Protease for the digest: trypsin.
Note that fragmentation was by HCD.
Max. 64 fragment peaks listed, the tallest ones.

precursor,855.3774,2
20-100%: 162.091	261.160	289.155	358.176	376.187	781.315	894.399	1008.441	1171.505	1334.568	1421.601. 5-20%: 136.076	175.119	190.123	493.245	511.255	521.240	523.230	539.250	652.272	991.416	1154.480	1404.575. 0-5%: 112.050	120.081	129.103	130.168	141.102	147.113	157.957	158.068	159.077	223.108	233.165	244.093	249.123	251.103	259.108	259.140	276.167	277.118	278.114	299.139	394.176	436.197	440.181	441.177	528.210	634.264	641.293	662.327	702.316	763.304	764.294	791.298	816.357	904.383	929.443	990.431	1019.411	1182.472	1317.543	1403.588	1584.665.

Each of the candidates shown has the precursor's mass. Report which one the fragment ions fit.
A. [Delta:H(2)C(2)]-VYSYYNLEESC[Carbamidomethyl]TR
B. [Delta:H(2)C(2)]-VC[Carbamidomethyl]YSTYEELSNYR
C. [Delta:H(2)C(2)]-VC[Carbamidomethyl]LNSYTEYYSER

The answer is A.

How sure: probable, 85%
Matched peaks: 136.076 is Y immonium; 175.119 is y(1); 223.108 is int. YS-CO; 251.103 is int. YS; 259.140 is y(2)-NH3; 261.160 is a(2); 276.167 is y(2); 278.114 is int. YN; 289.155 is b(2); 358.176 is b(3)-H2O; 376.187 is b(3); 436.197 is y(3); 441.177 is int. YYN; 511.255 is a(4); 521.240 is b(4)-H2O; 523.230 is y(4); 528.210 is int. SYYN; 539.250 is b(4); 634.264 is y(5)-H2O; 652.272 is y(5); 702.316 is b(5); 763.304 is y(6)-H2O; 764.294 is y(6)-NH3; 781.315 is y(6); 816.357 is b(6); 894.399 is y(7); 929.443 is b(7); 990.431 is y(8)-H2O; 991.416 is y(8)-NH3; 1008.441 is y(8); 1154.480 is y(9)-NH3; 1171.505 is y(9); 1317.543 is y(10)-NH3; 1334.568 is y(10); 1403.588 is y(11)-H2O; 1404.575 is y(11)-NH3; 1421.601 is y(11); 1584.665 is y(12)